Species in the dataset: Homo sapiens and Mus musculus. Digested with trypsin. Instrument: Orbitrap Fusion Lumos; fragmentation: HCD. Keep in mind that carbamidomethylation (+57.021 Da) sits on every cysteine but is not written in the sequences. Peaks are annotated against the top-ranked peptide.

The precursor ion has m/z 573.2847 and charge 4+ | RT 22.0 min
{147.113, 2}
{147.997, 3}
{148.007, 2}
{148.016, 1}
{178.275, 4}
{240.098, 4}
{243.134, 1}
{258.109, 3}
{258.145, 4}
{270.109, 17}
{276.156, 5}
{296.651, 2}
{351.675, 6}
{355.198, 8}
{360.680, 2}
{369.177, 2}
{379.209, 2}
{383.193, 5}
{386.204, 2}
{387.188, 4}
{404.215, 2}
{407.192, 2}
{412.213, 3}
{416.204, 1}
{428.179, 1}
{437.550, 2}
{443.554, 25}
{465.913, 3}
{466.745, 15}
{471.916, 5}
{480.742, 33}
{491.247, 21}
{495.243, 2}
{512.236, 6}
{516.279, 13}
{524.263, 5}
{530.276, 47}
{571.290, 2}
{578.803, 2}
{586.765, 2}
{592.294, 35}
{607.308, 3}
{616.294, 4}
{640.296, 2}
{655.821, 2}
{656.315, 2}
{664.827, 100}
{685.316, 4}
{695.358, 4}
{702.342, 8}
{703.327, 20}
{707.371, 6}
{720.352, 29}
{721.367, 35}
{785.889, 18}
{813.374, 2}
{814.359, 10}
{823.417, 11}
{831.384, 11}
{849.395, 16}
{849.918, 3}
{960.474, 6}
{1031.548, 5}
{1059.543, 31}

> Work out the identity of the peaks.
| m/z | ion |
|---|---|
| 147.113 | y1+ |
| 240.098 | int(EQ-H2O) |
| 243.134 | int(IE) |
| 258.109 | int(EQ) |
| 258.145 | y2-H2O+ |
| 270.109 | int(PGD) |
| 276.156 | y2+ |
| 296.651 | y5++ |
| 351.675 | y6-H2O++ |
| 360.680 | y6++ |
| 369.177 | int(VPGD) |
| 379.209 | int(IQH) |
| 383.193 | int(PGDI) |
| 386.204 | b10+++ |
| 387.188 | y3-NH3+ |
| 404.215 | y3+ |
| 412.213 | b7++ |
| 443.554 | b12+++ |
| 480.742 | b8++ |
| 491.247 | y4+ |
| 495.243 | b4+ |
| 512.236 | int(PGDIE) |
| 524.263 | b14+++ |
| 530.276 | b9++ |
| 578.803 | b10++ |
| 592.294 | y5+ |
| 607.308 | b11++ |
| 616.294 | y11++ |
| 640.296 | int(PGDIEQ) |
| 655.821 | b12-H2O++ |
| 656.315 | b12-NH3++ |
| 664.827 | b12++ |
| 695.358 | b6+ |
| 702.342 | y6-H2O+ |
| 703.327 | y6-NH3+ |
| 720.352 | y6+ |
| 721.367 | b13++ |
| 785.889 | b14++ |
| 823.417 | b7+ |
| 831.384 | y7-H2O+ |
| 849.395 | y7+ |
| 849.918 | b15++ |
| 960.474 | b8+ |
| 1031.548 | a9+ |
| 1059.543 | b9+ |

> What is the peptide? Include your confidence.
SNRHSIQHVPGDIEQTSQEK, probability 99%

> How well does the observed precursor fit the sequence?
Calculated m/z: 573.2847; error: 0.0 ppm.

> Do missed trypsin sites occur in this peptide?
1 missed: after R3.

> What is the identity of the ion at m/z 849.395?
m/z 849.395, ion y7+, the last 7 residues (EQTSQEK), charge 1+.